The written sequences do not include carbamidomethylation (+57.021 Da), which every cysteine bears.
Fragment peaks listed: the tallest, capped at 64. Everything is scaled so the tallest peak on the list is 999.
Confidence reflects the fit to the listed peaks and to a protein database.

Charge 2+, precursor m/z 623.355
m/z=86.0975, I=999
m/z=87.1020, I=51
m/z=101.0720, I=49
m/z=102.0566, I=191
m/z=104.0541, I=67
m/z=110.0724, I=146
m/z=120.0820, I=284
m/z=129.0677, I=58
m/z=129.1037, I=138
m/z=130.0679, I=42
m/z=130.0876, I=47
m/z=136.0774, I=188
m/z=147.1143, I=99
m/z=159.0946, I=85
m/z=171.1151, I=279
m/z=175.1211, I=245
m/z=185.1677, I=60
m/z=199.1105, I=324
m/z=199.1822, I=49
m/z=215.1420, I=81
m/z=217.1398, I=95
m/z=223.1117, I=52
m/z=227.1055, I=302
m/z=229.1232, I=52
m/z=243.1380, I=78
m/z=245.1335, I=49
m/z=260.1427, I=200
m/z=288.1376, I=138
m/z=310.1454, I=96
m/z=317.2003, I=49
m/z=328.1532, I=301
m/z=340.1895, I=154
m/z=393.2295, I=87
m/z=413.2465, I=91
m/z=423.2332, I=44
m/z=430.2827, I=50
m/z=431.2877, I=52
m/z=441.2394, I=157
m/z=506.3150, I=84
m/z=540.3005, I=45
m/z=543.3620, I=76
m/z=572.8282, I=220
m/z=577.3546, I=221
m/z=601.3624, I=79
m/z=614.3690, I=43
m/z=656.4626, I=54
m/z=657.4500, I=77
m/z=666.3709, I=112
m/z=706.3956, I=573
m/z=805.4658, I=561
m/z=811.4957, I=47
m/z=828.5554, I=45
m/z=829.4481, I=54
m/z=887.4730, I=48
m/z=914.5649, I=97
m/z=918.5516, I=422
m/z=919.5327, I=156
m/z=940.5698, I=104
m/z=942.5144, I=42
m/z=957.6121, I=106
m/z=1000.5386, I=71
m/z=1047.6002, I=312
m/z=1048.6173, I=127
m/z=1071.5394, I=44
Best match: TPELVEALAFR 0.99
PTMs: none; Calculated monoisotopic mass: 1244.6765 Da; Matched intensity: 66%; Source protein: Constitutive coactivator of PPAR-gamma-like protein 1 (FAM120A, Q9NZB2); Species: Homo sapiens; Precursor neutral mass: 1244.695 Da; Cleavage: one end was not made by the enzyme
Annotation:
m/z=86.0975, I=999 L/I immonium
m/z=87.1020, I=51 L/I immonium isotope
m/z=101.0720, I=49 ?
m/z=102.0566, I=191 E immonium
m/z=104.0541, I=67 ?
m/z=110.0724, I=146 ?
m/z=120.0820, I=284 F immonium
m/z=129.0677, I=58 ?
m/z=129.1037, I=138 ?
m/z=130.0679, I=42 ?
m/z=130.0876, I=47 ?
m/z=136.0774, I=188 ?
m/z=147.1143, I=99 ?
m/z=159.0946, I=85 ?
m/z=171.1151, I=279 a2
m/z=175.1211, I=245 y1
m/z=185.1677, I=60 ?
m/z=199.1105, I=324 b2
m/z=199.1822, I=49 ?
m/z=215.1420, I=81 int EL-CO
m/z=217.1398, I=95 ?
m/z=223.1117, I=52 ?
m/z=227.1055, I=302 int PE
m/z=229.1232, I=52 int VE
m/z=243.1380, I=78 int EL
m/z=245.1335, I=49 ?
m/z=260.1427, I=200 ?
m/z=288.1376, I=138 ?
m/z=310.1454, I=96 b3-H2O
m/z=317.2003, I=49 ?
m/z=328.1532, I=301 b3
m/z=340.1895, I=154 int PEL
m/z=393.2295, I=87 y3
m/z=413.2465, I=91 a4
m/z=423.2332, I=44 b4-H2O
m/z=430.2827, I=50 ?
m/z=431.2877, I=52 ?
m/z=441.2394, I=157 b4
m/z=506.3150, I=84 y4
m/z=540.3005, I=45 ?
m/z=543.3620, I=76 ?
m/z=572.8282, I=220 y10++
m/z=577.3546, I=221 y5
m/z=601.3624, I=79 ?
m/z=614.3690, I=43 ?
m/z=656.4626, I=54 ?
m/z=657.4500, I=77 ?
m/z=666.3709, I=112 ?
m/z=706.3956, I=573 y6
m/z=805.4658, I=561 y7
m/z=811.4957, I=47 ?
m/z=828.5554, I=45 ?
m/z=829.4481, I=54 ?
m/z=887.4730, I=48 ?
m/z=914.5649, I=97 ?
m/z=918.5516, I=422 y8
m/z=919.5327, I=156 ?
m/z=940.5698, I=104 ?
m/z=942.5144, I=42 ?
m/z=957.6121, I=106 ?
m/z=1000.5386, I=71 ?
m/z=1047.6002, I=312 y9
m/z=1048.6173, I=127 ?
m/z=1071.5394, I=44 ?

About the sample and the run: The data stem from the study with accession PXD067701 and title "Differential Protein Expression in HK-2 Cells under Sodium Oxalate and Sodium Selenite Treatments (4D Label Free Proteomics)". The sample material stems from Homo sapiens. The sample: strain: HK-2; material: cells. The proteins had been digested by trypsin. Tandem mass spectra were obtained on Q Exactive by means of HCD fragmentation.